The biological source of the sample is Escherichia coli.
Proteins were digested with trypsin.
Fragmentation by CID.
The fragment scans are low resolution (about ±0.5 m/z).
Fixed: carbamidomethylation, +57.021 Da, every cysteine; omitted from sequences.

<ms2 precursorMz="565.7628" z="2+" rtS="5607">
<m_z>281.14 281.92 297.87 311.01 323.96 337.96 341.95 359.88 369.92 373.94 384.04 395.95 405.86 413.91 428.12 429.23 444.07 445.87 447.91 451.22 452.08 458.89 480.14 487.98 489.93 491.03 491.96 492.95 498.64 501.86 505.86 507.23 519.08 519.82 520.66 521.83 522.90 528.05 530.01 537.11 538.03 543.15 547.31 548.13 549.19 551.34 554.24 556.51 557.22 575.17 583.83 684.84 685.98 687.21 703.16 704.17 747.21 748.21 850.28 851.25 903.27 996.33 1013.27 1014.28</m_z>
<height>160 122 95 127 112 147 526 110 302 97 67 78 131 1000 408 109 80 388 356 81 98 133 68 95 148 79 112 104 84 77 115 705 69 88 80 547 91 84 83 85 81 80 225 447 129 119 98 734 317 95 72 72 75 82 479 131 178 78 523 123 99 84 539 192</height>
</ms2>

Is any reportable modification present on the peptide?
No modifications to list.

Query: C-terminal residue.
Valine, written V.

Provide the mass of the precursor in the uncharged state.
The value is 1129.511 Da, the product of (m/z − 1.00728) and 2.

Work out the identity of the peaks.
y2 = 281.14, y3 = 428.12, y5 = 687.21, y7 = 903.27, b4 = 444.07, b5 = 575.17, b6 = 703.16, b7 = 850.28, b8 = 1013.27, b8-17 = 996.33, prec-18^2+ = 556.51, y3 13C = 429.23, b6 13C = 704.17, b7 13C = 851.25, b8 13C = 1014.28

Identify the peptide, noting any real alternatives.
NLSEMQFYV
Assignment confidence: almost certain, 99%
Runners-up: none close

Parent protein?
Peptide methionine sulfoxide reductase MsrB (msrB, P0A748), residues 13 to 21.

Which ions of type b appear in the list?
b4, b5, b6, b7 and b8.

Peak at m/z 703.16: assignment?
Assignment for m/z 703.16: b6, i.e. the first 6 residues (NLSEMQ), charge 1+.

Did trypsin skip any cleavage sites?
No, none.